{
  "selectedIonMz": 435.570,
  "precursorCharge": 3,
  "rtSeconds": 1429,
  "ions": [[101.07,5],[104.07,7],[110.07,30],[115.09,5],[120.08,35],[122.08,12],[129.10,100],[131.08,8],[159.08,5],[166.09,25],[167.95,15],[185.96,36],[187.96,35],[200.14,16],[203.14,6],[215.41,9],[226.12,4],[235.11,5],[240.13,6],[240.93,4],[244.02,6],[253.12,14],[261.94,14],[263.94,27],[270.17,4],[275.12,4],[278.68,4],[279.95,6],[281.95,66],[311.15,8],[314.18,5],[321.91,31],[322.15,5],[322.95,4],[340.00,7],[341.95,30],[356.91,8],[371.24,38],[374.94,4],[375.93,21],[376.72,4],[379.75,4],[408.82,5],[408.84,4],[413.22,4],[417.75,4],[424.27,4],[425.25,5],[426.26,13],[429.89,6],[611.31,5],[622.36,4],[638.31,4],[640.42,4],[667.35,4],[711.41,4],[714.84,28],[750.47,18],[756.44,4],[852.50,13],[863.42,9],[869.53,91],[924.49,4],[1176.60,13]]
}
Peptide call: KAKNPQEQKSF
Match confidence: near certain, 99%
Chemical formula: C57H93N17O18; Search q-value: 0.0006; From protein: ER membrane protein complex subunit 10 (EMC10, Q5UCC4); Measured neutral mass: 1303.688 Da
Annotation: 101.07: imm(Q), 120.08: imm(F), 166.09: y1, 200.14: b2, 235.11: y2-H2O, 253.12: y2, 270.17: b5++, 311.15: y5-NH3++, 424.27: b4-H2O, 425.25: b4-NH3, 429.89: prec-NH3+++, 638.31: y5, 863.42: y7, 924.49: b8, 1176.60: y10

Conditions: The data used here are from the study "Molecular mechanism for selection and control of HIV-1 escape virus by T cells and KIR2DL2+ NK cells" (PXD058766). The study's record names Homo sapiens and Human immunodeficiency virus 1. The study examines how HLA-C*12:02-restricted CD8+ T cells select an HIV-1 Pol escape mutant (PolV472A) and how KIR2DL2+ NK cells recognise cells infected with it. HLA class I immunopeptidomes were profiled from CD4.221-C*12:02 cells infected with wild-type NL4-3 or the PolV472A mutant virus, each sample split into odd and even HPLC fraction pools. Sample details: strain: CD4.221-C*12:02; material: B lymphoblastoid cells; treatment: HIV-1 NL4-3 PolV472A infection; genotype: virus Pol V472A mutant; time: 3 days post infection; extract: HLA class I peptides (W6/32 immunoprecipitation); fraction: odd fraction pool. Protease: none. Spectrometer: Q Exactive HF.